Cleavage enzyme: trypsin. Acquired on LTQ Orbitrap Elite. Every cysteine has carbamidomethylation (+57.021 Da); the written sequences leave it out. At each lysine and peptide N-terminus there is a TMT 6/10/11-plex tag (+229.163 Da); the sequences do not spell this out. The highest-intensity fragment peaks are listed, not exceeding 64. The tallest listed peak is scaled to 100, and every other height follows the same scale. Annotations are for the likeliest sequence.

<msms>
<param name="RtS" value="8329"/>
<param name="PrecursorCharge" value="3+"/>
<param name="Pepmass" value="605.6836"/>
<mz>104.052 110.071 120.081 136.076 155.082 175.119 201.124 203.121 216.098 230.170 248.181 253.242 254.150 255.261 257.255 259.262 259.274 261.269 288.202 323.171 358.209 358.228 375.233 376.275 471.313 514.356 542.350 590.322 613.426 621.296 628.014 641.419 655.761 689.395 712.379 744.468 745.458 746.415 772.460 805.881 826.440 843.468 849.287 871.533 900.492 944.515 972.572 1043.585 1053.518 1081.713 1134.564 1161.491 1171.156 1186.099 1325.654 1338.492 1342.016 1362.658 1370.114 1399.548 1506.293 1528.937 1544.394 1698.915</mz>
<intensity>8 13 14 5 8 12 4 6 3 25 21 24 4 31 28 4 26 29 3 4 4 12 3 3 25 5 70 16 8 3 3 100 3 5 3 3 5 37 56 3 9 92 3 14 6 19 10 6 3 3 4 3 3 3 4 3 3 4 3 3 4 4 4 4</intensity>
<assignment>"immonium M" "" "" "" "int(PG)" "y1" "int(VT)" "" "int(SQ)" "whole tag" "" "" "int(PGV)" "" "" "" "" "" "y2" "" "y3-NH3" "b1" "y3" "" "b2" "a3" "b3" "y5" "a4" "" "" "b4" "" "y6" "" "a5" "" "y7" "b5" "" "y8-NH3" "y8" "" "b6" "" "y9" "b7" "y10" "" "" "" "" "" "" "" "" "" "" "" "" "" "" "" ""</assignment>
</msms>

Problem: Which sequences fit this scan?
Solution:
* QLAVMVTPGVSQSLR: 99%

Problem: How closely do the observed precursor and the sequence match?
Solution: The calculated m/z is 605.6835, so the error is +0.2 ppm.

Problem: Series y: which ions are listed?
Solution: y1, y2, y3, y5, y6, y7, y8, y9 and y10.